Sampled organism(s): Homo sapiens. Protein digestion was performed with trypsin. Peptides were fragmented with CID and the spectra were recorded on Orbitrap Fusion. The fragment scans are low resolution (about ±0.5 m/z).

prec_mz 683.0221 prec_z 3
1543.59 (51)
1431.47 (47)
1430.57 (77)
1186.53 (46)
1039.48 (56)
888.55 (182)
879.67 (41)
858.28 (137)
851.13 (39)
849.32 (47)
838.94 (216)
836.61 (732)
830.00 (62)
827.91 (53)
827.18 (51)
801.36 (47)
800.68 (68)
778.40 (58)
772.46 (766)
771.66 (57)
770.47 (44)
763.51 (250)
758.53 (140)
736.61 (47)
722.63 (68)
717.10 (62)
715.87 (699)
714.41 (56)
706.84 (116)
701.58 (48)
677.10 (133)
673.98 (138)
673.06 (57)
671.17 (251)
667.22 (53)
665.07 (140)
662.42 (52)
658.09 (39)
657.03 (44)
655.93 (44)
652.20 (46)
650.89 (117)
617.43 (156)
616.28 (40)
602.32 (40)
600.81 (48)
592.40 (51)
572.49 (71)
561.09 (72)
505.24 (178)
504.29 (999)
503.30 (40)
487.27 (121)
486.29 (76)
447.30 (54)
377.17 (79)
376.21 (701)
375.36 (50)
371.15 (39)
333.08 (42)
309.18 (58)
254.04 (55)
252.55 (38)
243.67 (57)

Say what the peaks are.
376.21 -> y1+, 504.29 -> y2+, 617.43 -> y3+, 309.18 -> y3++, 667.22 -> y9++, 838.94 -> y12++, 888.55 -> y13++, 371.15 -> b4+, 714.41 -> b7+, 1039.48 -> b10+, 1186.53 -> b11+, 1430.57 -> b13+, 715.87 -> b13++, 1543.59 -> b14+, 772.46 -> b14++, 836.61 -> b15++, 487.27 -> y2-NH3+, 830.00 -> y12-H2O++, 254.04 -> b3-H2O+, 706.84 -> b13-H2O++, 763.51 -> b14-H2O++, 677.10 -> parent-H2O+++, 377.17 -> y1+ M+1, 505.24 -> y2+ M+1, 1431.47 -> b13+ M+1

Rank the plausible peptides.
1) ASIVDDIHSTFDELQK[+229.1629]	confident

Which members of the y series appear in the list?
y1, y2, y3, y9, y12 and y13.

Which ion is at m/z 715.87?
m/z 715.87 is labelled b13++, which refers to the first 13 residues (ASIVDDIHSTFDE), charge 2+.

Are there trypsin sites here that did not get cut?
Missed sites: 0.

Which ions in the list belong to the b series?
b4, b7, b10, b11, b13, b14 and b15.